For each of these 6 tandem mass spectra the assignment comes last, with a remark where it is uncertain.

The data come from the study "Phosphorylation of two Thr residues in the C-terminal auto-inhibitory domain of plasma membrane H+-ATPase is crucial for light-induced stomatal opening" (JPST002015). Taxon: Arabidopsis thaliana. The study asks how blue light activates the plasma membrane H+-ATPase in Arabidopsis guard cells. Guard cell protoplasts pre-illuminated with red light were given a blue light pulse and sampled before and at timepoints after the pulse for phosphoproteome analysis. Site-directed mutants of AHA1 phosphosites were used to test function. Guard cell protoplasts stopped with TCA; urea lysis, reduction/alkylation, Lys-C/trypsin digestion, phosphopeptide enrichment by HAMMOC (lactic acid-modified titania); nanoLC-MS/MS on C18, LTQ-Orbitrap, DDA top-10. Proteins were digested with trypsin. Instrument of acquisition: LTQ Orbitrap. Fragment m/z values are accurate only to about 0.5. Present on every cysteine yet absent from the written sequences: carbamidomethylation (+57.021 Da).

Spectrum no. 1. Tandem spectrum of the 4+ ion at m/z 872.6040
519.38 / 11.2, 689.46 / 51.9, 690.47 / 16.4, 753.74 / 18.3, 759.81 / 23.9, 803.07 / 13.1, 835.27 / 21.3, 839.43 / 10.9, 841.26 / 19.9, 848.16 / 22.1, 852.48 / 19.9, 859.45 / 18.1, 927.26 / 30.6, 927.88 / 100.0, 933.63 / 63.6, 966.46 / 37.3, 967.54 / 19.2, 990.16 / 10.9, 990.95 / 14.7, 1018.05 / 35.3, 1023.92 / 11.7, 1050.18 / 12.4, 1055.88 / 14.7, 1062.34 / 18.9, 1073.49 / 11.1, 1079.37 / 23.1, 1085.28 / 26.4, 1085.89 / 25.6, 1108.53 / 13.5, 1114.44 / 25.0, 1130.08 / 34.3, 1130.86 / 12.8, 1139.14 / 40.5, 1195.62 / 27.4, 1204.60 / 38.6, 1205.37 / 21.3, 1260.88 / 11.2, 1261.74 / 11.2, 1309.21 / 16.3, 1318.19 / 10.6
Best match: EIS[+79.9663]HDSS[+79.9663]DEEDGDGGKNTNEMLNYGLTIASK via the M+1 peak [long shot, 25%]; EIS[+79.9663]HDS[+79.9663]SDEEDGDGGKNTNEMLNYGLTIASK via the M+1 peak [long shot, 20%]; EISHDS[+79.9663]S[+79.9663]DEEDGDGGKNTNEMLNYGLTIASK via the M+1 peak [long shot, 20%]; EIS[+79.9663]HDSSDEEDGDGGKNT[+79.9663]NEMLNYGLTIASK via the M+1 peak [long shot, 5%]; anything else [long shot, 30%]
The fragments leave the site open.
Marked peaks, taking the likeliest candidate: 519.38 = y5, 689.46 = y7, 690.47 = y7 iso1, 759.81 = b20+++, 841.26 = b22+++, 848.16 = prec-H3PO4++++, 852.48 = y8, 927.88 = y17++, 933.63 = b24+++, 966.46 = y9, 967.54 = y9 iso1, 990.16 = b26+++, 1023.92 = b27+++, 1062.34 = b9-H3PO4, 1085.28 = b29+++, 1130.08 = b20-H2O++, 1139.14 = b20++, 1204.60 = b21++, 1260.88 = b22++, 1318.19 = b23++

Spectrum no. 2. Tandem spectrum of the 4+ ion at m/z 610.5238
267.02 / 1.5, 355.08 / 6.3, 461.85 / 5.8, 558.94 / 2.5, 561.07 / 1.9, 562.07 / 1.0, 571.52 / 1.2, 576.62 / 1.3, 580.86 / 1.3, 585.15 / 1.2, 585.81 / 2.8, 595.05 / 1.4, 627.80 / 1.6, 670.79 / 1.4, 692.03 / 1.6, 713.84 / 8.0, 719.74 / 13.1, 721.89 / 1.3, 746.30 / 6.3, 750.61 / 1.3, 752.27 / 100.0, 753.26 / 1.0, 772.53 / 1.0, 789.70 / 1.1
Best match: AIDEESLHTS[+79.9663]SGDNEKPAVSSGK via the M+1 peak [long shot, 20%]; AIDEESLHTSSGDNEKPAVS[+79.9663]SGK via the M+1 peak [long shot, 20%]; AIDEESLHTSSGDNEKPAVSS[+79.9663]GK via the M+1 peak [long shot, 20%]; AIDEESLHTSS[+79.9663]GDNEKPAVSSGK via the M+1 peak [long shot, 20%]; anything else [long shot, 20%]
The fragments leave the site open.
Marked peaks, taking the likeliest candidate: 713.84 = y20+++, 719.74 = b14-H3PO4++, 752.27 = y21+++

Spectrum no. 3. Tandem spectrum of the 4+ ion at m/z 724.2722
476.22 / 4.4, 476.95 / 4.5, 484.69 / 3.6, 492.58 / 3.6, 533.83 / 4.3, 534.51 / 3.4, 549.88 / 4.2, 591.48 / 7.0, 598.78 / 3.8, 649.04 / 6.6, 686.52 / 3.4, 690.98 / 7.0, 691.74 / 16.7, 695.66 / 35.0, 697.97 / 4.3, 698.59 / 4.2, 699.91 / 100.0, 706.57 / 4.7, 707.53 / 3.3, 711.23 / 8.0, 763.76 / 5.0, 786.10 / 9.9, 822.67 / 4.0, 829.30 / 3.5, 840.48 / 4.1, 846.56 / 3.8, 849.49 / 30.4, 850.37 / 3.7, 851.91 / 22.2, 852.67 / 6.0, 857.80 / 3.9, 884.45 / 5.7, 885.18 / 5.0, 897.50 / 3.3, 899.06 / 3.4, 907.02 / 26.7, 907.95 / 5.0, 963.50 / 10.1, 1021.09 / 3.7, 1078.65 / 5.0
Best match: no peptide assigned

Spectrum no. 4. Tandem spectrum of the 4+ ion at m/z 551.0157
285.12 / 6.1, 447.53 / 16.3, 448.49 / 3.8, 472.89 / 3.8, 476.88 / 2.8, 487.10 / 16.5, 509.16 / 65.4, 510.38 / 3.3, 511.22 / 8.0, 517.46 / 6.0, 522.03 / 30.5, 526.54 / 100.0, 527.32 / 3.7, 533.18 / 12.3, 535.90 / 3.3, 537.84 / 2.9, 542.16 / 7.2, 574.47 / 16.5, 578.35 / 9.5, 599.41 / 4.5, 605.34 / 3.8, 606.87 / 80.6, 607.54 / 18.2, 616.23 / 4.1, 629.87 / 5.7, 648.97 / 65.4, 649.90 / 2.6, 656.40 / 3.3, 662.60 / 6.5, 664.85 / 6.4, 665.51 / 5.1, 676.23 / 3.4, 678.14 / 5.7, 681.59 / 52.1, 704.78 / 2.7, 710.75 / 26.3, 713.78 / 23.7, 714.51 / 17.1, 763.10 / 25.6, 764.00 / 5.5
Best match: ASGS[+79.9663]PPVPVMHS[+79.9663]PPRPVTVK via the M+1 peak [likely, 65%]; AS[+79.9663]GSPPVPVMHS[+79.9663]PPRPVTVK via the M+1 peak [long shot, 15%]; ASGS[+79.9663]PPVPVMHSPPRPVT[+79.9663]VK via the M+1 peak [long shot, 10%]
The fragments leave the site open.
Marked peaks, taking the likeliest candidate: 285.12 = b4-H3PO4, 447.53 = y8++, 509.16 = y13+++, 522.03 = b11-H3PO4++, 526.54 = prec-H3PO4++++, 574.47 = y15+++, 578.35 = b7-H3PO4, 599.41 = y10++, 605.34 = b12-H3PO4++, 606.87 = y16+++, 648.97 = y18-H3PO4+++, 664.85 = y11++, 676.23 = b7, 681.59 = y18+++, 710.75 = y19+++, 714.51 = y12++, 763.10 = y13++

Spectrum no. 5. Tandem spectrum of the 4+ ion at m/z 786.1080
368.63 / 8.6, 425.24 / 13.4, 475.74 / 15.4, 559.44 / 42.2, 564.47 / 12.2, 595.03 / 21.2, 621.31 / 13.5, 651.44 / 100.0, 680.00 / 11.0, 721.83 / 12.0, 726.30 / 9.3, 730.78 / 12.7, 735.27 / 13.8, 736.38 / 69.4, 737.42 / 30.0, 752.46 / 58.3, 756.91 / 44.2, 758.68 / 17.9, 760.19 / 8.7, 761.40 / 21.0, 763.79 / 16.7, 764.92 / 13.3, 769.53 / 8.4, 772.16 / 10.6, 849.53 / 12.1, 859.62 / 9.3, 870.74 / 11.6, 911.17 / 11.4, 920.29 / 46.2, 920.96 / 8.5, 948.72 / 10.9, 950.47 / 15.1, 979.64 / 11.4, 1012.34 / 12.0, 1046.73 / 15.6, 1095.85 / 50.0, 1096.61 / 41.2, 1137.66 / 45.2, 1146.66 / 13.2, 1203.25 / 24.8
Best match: WMM[+15.9949]KAANNGPALFGEVDNEKESGGTSGGGGR via the M+1 peak [long shot, 35%]; WM[+15.9949]MKAANNGPALFGEVDNEKESGGTSGGGGR via the M+1 peak [long shot, 30%]; anything else [long shot, 35%]
The fragments leave the site open.
Marked peaks, taking the likeliest candidate: 425.24 = b7++, 559.44 = b10++, 595.03 = b11++, 651.44 = b12++, 735.27 = b6, 849.53 = b7, 920.29 = y19++, 1012.34 = y21++, 1046.73 = b19++, 1137.66 = y24-H2O++, 1146.66 = y24++

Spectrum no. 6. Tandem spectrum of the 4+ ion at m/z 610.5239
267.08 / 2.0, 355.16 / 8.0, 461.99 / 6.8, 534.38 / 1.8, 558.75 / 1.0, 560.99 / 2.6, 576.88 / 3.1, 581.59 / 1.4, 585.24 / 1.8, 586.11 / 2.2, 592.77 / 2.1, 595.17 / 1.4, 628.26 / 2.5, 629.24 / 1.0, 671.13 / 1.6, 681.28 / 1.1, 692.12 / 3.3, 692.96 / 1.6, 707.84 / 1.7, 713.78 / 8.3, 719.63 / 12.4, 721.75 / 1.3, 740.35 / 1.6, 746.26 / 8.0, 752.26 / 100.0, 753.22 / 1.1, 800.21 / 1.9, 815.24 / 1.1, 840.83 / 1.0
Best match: AIDEESLHTSSGDNEKPAVS[+79.9663]SGK via the M+1 peak [long shot, 25%]; AIDEESLHTSSGDNEKPAVSS[+79.9663]GK via the M+1 peak [long shot, 25%]; AIDEESLHTSS[+79.9663]GDNEKPAVSSGK via the M+1 peak [long shot, 20%]; AIDEESLHTS[+79.9663]SGDNEKPAVSSGK via the M+1 peak [long shot, 10%]; anything else [long shot, 20%]
The fragments leave the site open.
Marked peaks, taking the likeliest candidate: 560.99 = y16+++, 576.88 = b11-H2O++, 628.26 = y6, 629.24 = y6 iso1, 713.78 = y20+++, 719.63 = y21-H3PO4+++ or b14-H2O++, 752.26 = y21+++